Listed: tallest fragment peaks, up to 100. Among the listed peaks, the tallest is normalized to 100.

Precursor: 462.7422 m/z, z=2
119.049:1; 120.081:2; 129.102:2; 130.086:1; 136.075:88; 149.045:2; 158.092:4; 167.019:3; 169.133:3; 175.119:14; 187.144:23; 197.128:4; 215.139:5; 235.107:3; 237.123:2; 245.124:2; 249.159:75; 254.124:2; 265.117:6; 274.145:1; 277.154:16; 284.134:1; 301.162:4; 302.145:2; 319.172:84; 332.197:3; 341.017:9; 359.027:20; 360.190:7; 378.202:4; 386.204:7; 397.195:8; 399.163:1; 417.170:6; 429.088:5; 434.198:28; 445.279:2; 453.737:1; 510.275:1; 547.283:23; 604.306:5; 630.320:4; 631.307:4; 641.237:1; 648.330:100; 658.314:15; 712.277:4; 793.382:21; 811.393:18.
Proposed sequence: IYTIDGSR [99%]
Modifications: none
Monoisotopic mass: 923.4712 Da
Matched intensity: 85%
Cleavages seen: 6 of 7
Annotation: immonium Y at 136.075 | y1-NH3 at 158.092 | y1 at 175.119 | int(TI-CO) at 187.144 | int(TI-H2O) at 197.128 | int(TI) at 215.139 | int(YT-CO) at 237.123 | y2-NH3 at 245.124 | a2 at 249.159 | int(YT) at 265.117 | y5^2 at 274.145 | b2 at 277.154 | y3-H2O at 301.162 | y3-NH3 at 302.145 | y3 at 319.172 | b3-H2O at 360.190 | b3 at 378.202 | y7-H2O^2 at 397.195 | y4-NH3 at 417.170 | y4 at 434.198 | parent-H2O^2 at 453.737 | y5 at 547.283 | y6-H2O at 630.320 | y6-NH3 at 631.307 | y6 at 648.330 | y7-H2O at 793.382 | y7 at 811.393

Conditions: The sample material stems from Homo sapiens. The peptide ions were fragmented by HCD.